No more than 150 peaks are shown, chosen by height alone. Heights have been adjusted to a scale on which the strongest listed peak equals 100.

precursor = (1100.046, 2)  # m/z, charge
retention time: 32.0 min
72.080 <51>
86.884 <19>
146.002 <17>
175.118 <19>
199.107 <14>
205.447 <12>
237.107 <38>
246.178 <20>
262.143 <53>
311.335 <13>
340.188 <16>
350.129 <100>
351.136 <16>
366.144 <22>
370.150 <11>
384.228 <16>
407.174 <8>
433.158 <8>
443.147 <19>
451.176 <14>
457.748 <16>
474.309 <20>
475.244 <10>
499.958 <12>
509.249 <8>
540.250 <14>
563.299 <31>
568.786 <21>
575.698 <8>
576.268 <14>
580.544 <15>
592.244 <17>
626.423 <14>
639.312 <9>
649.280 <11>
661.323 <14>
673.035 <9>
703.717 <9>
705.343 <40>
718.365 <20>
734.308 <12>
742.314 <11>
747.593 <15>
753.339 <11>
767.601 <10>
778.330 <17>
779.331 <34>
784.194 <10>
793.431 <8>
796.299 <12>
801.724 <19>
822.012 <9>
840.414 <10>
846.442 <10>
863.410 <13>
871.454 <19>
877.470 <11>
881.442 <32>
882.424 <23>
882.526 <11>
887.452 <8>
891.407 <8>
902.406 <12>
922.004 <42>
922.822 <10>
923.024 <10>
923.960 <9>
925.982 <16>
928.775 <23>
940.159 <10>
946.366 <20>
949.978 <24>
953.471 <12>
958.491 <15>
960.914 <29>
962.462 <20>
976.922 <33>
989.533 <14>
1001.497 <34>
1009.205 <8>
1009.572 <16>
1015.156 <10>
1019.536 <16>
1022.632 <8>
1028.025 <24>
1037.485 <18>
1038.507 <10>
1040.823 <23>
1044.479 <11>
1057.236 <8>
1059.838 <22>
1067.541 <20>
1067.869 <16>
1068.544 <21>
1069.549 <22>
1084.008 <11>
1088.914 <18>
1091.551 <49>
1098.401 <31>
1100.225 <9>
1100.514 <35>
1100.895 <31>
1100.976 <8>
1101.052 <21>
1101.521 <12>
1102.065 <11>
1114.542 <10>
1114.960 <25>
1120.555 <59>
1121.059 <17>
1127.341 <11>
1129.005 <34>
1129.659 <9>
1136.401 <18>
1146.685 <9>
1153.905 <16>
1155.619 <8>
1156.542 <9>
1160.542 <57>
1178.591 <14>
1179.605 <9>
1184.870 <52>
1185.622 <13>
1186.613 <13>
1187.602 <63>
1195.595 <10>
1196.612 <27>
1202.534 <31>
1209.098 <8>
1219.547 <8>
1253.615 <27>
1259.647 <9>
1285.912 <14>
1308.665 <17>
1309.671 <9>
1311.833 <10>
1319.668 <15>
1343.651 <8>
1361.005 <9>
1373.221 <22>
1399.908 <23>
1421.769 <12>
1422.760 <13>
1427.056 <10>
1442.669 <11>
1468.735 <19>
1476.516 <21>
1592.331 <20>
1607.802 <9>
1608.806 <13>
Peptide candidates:
1. SFDELGEIIQSVYEDLVSR, firm, 98%
Mods: none
Calculated monoisotopic mass: 2198.0743 Da
Share of listed intensity explained: 20%
Bond coverage: 11 of 18
Protein match: ATP-citrate synthase (ACLY, A0A0B8RW53)
Protein's organism: Sus scrofa
Precursor neutral mass: 2198.077 Da
Assignments:
72.080	imm. V
175.118	y1
350.129	b3
351.136	b3 iso1
474.309	y4
649.280	b6
718.365	y6
778.330	b7
863.410	y7-H2O
881.442	y7
891.407	b8
1067.541	y9
1068.544	y9 iso1
1069.549	y9 iso2
1091.551	parent-NH3^2+
1114.542	b10-H2O
1178.591	y10-NH3
1195.595	y10
1202.534	b11-NH3
1308.665	y11
1309.671	y11 iso1
1421.769	y12
1607.802	y14
1608.806	y14 iso1

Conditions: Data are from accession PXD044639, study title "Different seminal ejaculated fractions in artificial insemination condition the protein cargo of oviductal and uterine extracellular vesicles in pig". Taxonomy: Sus scrofa domesticus. Sample conditions: strain: Large White x Landrace crossbred sows; time: day 6 after onset of estrus or insemination; method: Agilent 6550 Q-TOF, reversed-phase C18, positive ESI, auto MS/MS. Peptides were generated by digestion with trypsin. Frag. method: CID.